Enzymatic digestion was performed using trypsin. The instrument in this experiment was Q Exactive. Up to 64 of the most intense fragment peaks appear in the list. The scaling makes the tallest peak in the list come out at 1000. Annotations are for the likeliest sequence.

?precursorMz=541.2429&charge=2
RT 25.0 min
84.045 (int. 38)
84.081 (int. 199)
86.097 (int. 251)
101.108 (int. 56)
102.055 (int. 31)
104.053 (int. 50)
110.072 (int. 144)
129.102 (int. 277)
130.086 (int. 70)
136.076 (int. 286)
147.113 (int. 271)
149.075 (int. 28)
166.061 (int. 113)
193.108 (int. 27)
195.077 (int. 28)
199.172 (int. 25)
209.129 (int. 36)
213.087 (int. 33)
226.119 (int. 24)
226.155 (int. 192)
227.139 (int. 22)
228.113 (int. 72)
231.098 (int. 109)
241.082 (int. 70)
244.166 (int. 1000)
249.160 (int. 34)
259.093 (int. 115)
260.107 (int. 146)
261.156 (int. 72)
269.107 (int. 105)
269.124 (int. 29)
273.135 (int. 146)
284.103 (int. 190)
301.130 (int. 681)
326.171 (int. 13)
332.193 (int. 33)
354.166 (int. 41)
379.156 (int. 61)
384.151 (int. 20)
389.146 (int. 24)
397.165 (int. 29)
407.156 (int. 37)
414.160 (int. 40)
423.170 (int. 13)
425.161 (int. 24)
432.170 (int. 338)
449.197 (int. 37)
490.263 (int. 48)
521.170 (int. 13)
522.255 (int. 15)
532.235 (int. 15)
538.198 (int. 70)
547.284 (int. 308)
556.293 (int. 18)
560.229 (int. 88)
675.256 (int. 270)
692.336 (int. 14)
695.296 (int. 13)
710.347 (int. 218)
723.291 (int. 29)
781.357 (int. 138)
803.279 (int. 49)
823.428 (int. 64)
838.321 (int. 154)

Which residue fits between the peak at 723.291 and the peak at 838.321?
For a gap of 115.030, the match is aspartate (D), with residue mass 115.027.

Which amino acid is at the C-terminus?
The residue is lysine (K).

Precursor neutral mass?
First m/z − 1.00728, then × 2: 1080.471 Da.

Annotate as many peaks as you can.
147.113 = y1 +K; 244.166 = y2 +P; 522.255 = y4 +YD; 781.357 = y6 +MQ; 301.130 = b2 +YH; 432.170 = b3 +M; 560.229 = b4 +Q; 723.291 = b5 +Y; 838.321 = b6 +D; 129.102 = y1-H2O; 130.086 = y1-NH3; 226.155 = y2-H2O; 227.139 = y2-NH3; 414.160 = b3-H2O; 273.135 = a2; 695.296 = a5; 532.235 = p-H2O(2+); 213.087 = internal DP; 260.107 = internal MQ; 269.107 = internal HM; 397.165 = internal HMQ; 407.156 = internal QYD; 423.170 = internal MQY; 538.198 = internal MQYD; 84.045 = imm. Q-NH3; 84.081 = imm. K-NH3; 101.108 = imm. K; 104.053 = imm. M; 110.072 = imm. H; 136.076 = imm. Y

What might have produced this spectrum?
{"YHMQYDPK": 0.99}
Looks chimeric with: EELYGGTANK/2 at m/z 541.26, with 259.093 = b2; 261.156 = y2; 332.193 = y3; 490.263 = y5; 547.284 = y6; 710.347 = y7; 823.428 = y8